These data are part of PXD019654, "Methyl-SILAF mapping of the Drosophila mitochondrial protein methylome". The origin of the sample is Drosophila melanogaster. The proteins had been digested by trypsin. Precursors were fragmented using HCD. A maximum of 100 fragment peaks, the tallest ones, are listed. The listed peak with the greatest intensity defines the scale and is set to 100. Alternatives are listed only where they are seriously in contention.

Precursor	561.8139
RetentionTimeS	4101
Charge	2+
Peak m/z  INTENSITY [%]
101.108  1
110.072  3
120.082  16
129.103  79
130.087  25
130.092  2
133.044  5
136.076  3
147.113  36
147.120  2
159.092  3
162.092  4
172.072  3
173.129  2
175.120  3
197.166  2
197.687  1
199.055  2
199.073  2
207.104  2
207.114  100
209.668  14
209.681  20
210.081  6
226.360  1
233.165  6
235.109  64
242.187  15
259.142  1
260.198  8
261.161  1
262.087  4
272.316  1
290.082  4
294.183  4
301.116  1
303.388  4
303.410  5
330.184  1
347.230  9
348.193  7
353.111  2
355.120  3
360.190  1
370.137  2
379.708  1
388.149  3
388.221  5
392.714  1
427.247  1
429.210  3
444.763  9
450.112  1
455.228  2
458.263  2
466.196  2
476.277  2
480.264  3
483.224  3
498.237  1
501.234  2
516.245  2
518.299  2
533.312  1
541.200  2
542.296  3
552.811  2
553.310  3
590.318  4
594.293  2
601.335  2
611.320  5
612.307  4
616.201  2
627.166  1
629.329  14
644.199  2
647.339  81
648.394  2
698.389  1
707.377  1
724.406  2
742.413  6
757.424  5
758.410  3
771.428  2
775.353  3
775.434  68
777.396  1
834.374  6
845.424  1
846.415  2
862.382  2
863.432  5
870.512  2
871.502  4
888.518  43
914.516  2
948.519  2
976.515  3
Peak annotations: 101.108 K immonium; 120.082 F immonium; 129.103 y_1-H2O; 130.087 y_1-NH3; 147.113 y_1; 172.072 GN internal; 207.114 a_2; 233.165 FL-CO internal; 235.109 b_2; 242.187 y_2-H2O; 260.198 y_2; 261.161 FL internal; 301.116 GNE internal; 330.184 b_3-H2O; 347.230 y_3; 348.193 b_3; 379.708 y_7-NH3 2+; 388.149 GNES internal; 388.221 y_7 2+; 429.210 KGNE internal; 444.763 y_8 2+; 458.263 y_4-H2O; 518.299 y_9 2+; 533.312 b_5; 552.811 prec-H2O 2+; 590.318 y_5; 757.424 y_7-H2O; 758.410 y_7-NH3; 775.434 y_7; 845.424 b_8-H2O; 863.432 b_8; 870.512 y_8-H2O; 888.518 y_8; 948.519 a_9; 976.515 b_9
Candidates: {"SFLKGNESLK": 0.99}
PTMs: none; Calculated mass: 1121.6081 Da; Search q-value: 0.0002; Observed mass: 1121.613 Da; Residues whose order the peaks leave open: K4-G5, N6-E7
Likely interfering peptide: C[+57.0215]EC[+57.0215]GHWFK (2+, m/z 562.23): 290.082 b_2; 294.183 y_2; 450.112 b_3; 480.264 y_3; 644.199 b_5; 834.374 y_6